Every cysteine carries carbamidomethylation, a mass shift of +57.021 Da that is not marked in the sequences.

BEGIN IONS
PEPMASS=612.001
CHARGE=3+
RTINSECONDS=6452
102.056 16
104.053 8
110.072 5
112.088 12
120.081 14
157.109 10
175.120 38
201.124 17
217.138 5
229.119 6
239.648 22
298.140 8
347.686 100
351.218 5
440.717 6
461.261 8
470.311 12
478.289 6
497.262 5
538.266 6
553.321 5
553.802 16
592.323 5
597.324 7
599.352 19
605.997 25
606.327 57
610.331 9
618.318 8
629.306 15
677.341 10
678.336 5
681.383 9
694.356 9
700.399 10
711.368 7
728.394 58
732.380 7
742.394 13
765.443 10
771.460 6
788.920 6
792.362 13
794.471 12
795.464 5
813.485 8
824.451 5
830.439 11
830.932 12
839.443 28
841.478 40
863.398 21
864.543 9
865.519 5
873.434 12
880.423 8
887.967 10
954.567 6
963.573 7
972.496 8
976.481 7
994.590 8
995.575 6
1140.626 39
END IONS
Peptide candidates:
1. RTIVEELLADSEFRR 99%
Mods: none
Elemental formula: C79H132N24O26
Calculated mass: 1832.9745 Da
Backbone bonds with an ion: 11 of 14
From protein: Deoxynucleotidyltransferase terminal-interacting protein 2 (DNTTIP2, Q5QJE6)
Location: 712-726
Protein's organism: Homo sapiens
Measured neutral mass: 1832.981 Da
Interpreted peaks: 175.120 (y1 +R); 478.289 (y3 +FR); 239.648 (y3++); 347.686 (y5++ +SE); 880.423 (y7 +AD); 440.717 (y7++); 497.262 (y8++ +L); 553.802 (y9++ +L); 618.318 (y10++ +E); 732.380 (y12++ +VE); 788.920 (y13++ +I); 839.443 (y14++ +T); 470.311 (b4); 599.352 (b5 +E); 728.394 (b6 +E); 841.478 (b7 +L); 954.567 (b8 +L); 1140.626 (b10 +AD); 830.439 (b14++); 157.109 (y1-H2O); 461.261 (y3-NH3); 677.341 (y5-NH3); 792.362 (y6-NH3); 863.398 (y7-NH3); 976.481 (y8-NH3); 830.932 (y14-NH3++); 711.368 (b6-NH3); 824.451 (b7-NH3); 700.399 (a6); 813.485 (a7); 605.997 (precursor-H2O+++); 606.327 (precursor-NH3+++); 201.124 (int. VE-CO); 229.119 (int. VE); 102.056 (E immonium); 112.088 (R-NH3 immonium); 120.081 (F immonium)

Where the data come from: This one is from Homo sapiens. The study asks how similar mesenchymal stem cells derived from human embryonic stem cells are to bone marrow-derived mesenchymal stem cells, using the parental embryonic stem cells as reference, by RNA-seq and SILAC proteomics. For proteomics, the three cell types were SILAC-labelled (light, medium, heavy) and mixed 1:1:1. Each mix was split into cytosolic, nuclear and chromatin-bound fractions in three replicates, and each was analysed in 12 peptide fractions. Sample conditions: material: cultured cells; method: SILAC triplex (light, medium, heavy), Q Exactive HCD DDA; mixed cell types: embryonic stem cells, embryonic stem cell-derived MSC, bone marrow-derived MSC; extract: chromatin-bound protein fraction; fraction: 3. Proteolytic enzyme: trypsin. Fragmentation type: HCD.